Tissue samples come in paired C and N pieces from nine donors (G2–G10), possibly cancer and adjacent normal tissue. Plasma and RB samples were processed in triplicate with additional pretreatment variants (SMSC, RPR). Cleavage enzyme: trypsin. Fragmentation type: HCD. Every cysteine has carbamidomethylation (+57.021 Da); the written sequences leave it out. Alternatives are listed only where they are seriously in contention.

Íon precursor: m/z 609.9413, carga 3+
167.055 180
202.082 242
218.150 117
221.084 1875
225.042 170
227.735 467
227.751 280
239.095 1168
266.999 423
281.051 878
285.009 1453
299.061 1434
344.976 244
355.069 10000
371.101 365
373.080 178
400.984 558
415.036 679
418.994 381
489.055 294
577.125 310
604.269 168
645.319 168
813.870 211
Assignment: SNSQENVEASHPSQDAK 0.60 / anything else 0.40
Peak labels:
167.055 180 (n/a)
202.082 242 (b2)
218.150 117 (y2)
221.084 1875 (n/a)
225.042 170 (n/a)
227.735 467 (n/a)
227.751 280 (n/a)
239.095 1168 (n/a)
266.999 423 (n/a)
281.051 878 (n/a)
285.009 1453 (n/a)
299.061 1434 (n/a)
344.976 244 (n/a)
355.069 10000 (n/a)
371.101 365 (n/a)
373.080 178 (n/a)
400.984 558 (n/a)
415.036 679 (n/a)
418.994 381 (n/a)
489.055 294 (n/a)
577.125 310 (n/a)
604.269 168 (precursor-NH3 3+)
645.319 168 (y6)
813.870 211 (y15 2+)